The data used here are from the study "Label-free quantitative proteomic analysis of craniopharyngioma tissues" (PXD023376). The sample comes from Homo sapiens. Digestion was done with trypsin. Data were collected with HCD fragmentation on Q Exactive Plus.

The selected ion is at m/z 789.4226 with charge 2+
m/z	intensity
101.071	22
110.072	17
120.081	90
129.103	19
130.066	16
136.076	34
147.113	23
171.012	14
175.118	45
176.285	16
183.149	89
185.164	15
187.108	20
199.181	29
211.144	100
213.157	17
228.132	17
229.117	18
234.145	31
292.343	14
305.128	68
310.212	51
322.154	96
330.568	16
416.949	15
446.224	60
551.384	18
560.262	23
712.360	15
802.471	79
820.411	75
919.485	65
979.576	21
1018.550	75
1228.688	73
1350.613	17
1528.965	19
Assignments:
- y1 +K, 147.113
- y2 +S, 234.145
- y4 +PD, 446.224
- y5 +N, 560.262
- y7 +FL, 820.411
- y8 +V, 919.485
- y9 +V, 1018.550
- y11 +PI, 1228.688
- y1-H2O, 129.103
- a2, 322.154
- int. PI-CO, 183.149
- int. IV-CO, 185.164
- int. PI, 211.144
- int. IV, 213.157
- int. LN, 228.132
- int. PIV, 310.212
- immonium F, 120.081
- immonium Y, 136.076
Best match: WYPIVVFLNPDSK [very strong, 99%]
Modified residues: none; Elemental formula: C78H112N16O19; Share of listed intensity explained: 67%; Bonds covered: 8 of 12; Observed mass: 1576.831 Da; Order taken from the database: W1-Y2, P3-I4, F7-L8, P10-D11